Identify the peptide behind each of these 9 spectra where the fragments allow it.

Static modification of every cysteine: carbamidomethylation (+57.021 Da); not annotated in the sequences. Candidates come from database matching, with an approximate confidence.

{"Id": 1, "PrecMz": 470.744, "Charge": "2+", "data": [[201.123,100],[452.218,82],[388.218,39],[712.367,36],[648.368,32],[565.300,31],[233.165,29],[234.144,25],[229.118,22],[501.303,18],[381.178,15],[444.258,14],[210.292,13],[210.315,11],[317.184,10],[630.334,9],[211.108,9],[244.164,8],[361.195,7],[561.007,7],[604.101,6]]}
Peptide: EVFIAM[Oxidation]SK
Confidence: very high, 99%
Competing matches: none in contention
Fragment matches: 201.12 -> a2 | 211.11 -> b2-H2O | 229.12 -> b2 | 234.14 -> y2 | 381.18 -> y3 | 388.22 -> y4-CH4SO | 452.22 -> y4 | 501.30 -> y5-CH4SO | 565.30 -> y5 | 648.37 -> y6-CH4SO | 712.37 -> y6

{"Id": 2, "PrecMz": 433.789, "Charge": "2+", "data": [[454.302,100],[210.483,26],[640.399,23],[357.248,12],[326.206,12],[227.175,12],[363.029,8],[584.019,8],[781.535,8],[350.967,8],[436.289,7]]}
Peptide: LLSVPPLK
Confidence: moderate, 75%
Competing matches: another sequence or form [very low, 25%]
Fragment matches: 227.18 -> b2 | 357.25 -> y3 | 436.29 -> y4-H2O | 454.30 -> y4 | 640.40 -> y6

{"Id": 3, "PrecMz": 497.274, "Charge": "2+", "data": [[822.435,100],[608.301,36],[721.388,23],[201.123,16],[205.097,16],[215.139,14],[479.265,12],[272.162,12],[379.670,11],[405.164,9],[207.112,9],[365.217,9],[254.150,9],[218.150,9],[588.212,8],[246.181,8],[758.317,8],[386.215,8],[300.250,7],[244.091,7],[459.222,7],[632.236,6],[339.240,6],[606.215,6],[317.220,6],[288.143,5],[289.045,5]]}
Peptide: AVTLENFAK isolated at M+1
Confidence: very high, 99%
Competing matches: none in contention
Fragment matches: 201.12 -> y2-NH3 | 215.14 -> TL internal | 218.15 -> y2 | 244.09 -> EN internal | 254.15 -> b3-H2O | 272.16 -> b3 | 365.22 -> y3 | 479.27 -> y4 | 608.30 -> y5 | 721.39 -> y6 | 822.44 -> y7

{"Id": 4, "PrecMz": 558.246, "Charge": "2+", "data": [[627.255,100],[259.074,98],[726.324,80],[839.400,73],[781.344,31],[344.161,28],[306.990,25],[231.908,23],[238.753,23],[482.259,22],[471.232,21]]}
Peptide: EM[Oxidation]LVCYER
Confidence: high, 90%
Competing matches: none in contention
Fragment matches: 259.07 -> b2-H2O | 471.23 -> b4-H2O | 627.26 -> y4 | 726.32 -> y5 | 839.40 -> y6

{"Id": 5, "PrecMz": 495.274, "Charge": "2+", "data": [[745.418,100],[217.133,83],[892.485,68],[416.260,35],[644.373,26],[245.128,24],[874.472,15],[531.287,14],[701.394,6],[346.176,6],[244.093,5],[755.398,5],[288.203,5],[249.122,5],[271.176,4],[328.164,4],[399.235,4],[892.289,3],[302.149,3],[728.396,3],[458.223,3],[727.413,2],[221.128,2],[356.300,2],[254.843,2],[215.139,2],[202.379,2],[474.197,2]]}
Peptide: PFTIDQLR
Confidence: very high, 99%
Competing matches: none in contention
Fragment matches: 215.14 -> TI internal | 217.13 -> a2 | 221.13 -> FT-CO internal | 244.09 -> DQ internal | 245.13 -> b2 | 249.12 -> FT internal | 271.18 -> y2-NH3 | 288.20 -> y2 | 328.16 -> b3-H2O | 346.18 -> b3 | 399.24 -> y3-NH3 | 416.26 -> y3 | 458.22 -> TIDQ internal | 531.29 -> y4 | 644.37 -> y5 | 727.41 -> y6-H2O | 728.40 -> y6-NH3 | 745.42 -> y6 | 874.47 -> y7-H2O | 892.49 -> y7

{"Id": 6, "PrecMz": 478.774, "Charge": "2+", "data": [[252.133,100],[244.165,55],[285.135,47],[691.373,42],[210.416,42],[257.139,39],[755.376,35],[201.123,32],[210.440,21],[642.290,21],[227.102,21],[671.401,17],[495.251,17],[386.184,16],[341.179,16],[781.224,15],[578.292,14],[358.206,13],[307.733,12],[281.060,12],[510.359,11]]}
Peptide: HFTIVNPK isolated at M+1
Confidence: very high, 98%
Competing matches: none in contention
Fragment matches: 244.17 -> y2 | 257.14 -> a2 | 285.14 -> b2 | 341.18 -> y3-NH3 | 358.21 -> y3 | 386.18 -> b3 | 671.40 -> y6

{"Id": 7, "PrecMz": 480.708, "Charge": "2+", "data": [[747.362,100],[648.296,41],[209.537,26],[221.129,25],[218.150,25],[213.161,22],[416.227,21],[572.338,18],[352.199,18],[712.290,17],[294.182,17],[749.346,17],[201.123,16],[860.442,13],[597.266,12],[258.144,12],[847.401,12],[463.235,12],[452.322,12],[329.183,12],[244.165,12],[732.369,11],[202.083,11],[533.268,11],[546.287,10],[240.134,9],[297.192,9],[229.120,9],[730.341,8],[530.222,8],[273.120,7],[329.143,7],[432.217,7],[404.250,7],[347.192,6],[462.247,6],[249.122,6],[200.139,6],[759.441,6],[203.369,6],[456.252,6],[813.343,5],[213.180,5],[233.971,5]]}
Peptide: FTDTSM[Oxidation]SR
Confidence: moderate, 70%
Competing matches: another sequence or form [very low, 30%]
Fragment matches: 221.13 -> a2 | 249.12 -> b2 | 432.22 -> y4-CH4SO | 533.27 -> y5-CH4SO | 597.27 -> y5 | 648.30 -> y6-CH4SO | 712.29 -> y6 | 749.35 -> y7-CH4SO | 813.34 -> y7

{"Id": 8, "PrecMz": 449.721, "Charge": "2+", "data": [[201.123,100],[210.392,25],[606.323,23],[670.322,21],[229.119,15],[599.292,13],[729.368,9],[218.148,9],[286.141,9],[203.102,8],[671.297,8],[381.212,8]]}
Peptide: DLAM[Oxidation]AYAK
Confidence: very high, 99%
Competing matches: none in contention
Fragment matches: 201.12 -> a2 | 218.15 -> y2 | 229.12 -> b2 | 381.21 -> y3 | 599.29 -> y5 | 606.32 -> y6-CH4SO | 670.32 -> y6

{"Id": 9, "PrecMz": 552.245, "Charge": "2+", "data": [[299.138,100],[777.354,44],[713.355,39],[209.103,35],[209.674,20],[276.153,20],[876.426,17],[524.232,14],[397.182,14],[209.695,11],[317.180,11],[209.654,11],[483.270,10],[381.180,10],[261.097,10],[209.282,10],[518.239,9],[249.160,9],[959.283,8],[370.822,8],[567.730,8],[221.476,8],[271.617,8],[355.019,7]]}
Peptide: YYSTAHSM[Oxidation]K
Confidence: moderate, 70%
Competing matches: another sequence or form [very low, 30%]
Fragment matches: 299.14 -> a2 | 317.18 -> y3-CH4SO | 381.18 -> y3 | 397.18 -> STAH internal | 518.24 -> y4 | 713.36 -> y7-CH4SO | 777.35 -> y7 | 876.43 -> y8-CH4SO

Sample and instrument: Species in the dataset: Synechococcus sp. and Picosynechococcus sp. PCC 7002. APEX2 proximity labelling was used to map the thylakoid lumen proteome of the cyanobacterium Synechococcus sp. PCC 7002. Biotinylated proteins from cells expressing lumen-targeted PsbU-APEX2 were compared with those from cells expressing cytoplasmic GFP-APEX2 (two independent samples each) by label-free proteomics. In vivo biotin-phenol/H2O2 labelling, bead-beating lysis in RIPA buffer, streptavidin bead enrichment, on-bead trypsin digestion, STAGE-tip desalting; nanoLC on BEH C18 with a 160 min gradient, Q Exactive HF-X top-12 DDA; MaxQuant LFQ. Conditions of this sample: strain: PCC 7002; material: cells; medium: A+ medium, 37 °C, continuous light; treatment: biotin-phenol 2.5 mM 30 min then H2O2 10 mM 1 min (APEX2 labelling); extract: streptavidin enrichment of biotinylated proteins, on-bead trypsin digest. Protease: trypsin. MS instrument: Q Exactive HF-X. The software merged each recognised isotope cluster into one peak at charge 1.